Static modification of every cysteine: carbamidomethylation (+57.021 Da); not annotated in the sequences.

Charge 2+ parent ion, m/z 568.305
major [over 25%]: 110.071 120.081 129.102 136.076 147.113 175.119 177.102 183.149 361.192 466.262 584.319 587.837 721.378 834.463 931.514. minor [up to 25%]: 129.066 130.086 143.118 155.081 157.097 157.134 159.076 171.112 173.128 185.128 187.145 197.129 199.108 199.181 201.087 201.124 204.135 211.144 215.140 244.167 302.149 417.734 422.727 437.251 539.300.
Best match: GFPIHFVYR [0.99]
Modifications: none; Chemical formula: C57H78N14O11; Theoretical neutral mass: 1134.5974 Da; Explained intensity: 66%; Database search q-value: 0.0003; Precursor neutral mass: 1134.595 Da; Order not shown by the fragments: G1-F2, V7-Y8
Labelled peaks:
- 721.378: y5
- 361.192: y5++
- 931.514: y7
- 120.081: immonium F
- 177.102: a2
- 466.262: y7++
- 584.319: y4
- 110.071: immonium H
- 183.149: int. PI-CO
- 136.076: immonium Y
- 834.463: y6
- 175.119: y1
- 437.251: y3
- 417.734: y6++
- 211.144: int. PI
- 302.149: b3

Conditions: Organisms in this study: Homo sapiens and Mus musculus. The sample: strain: C57BL/6; material: cerebellum; genotype: wild type; extract: whole tissue lysate (8 M urea); method: Orbitrap Exploris 480. Digestion was done with trypsin. Fragment ions were generated by HCD.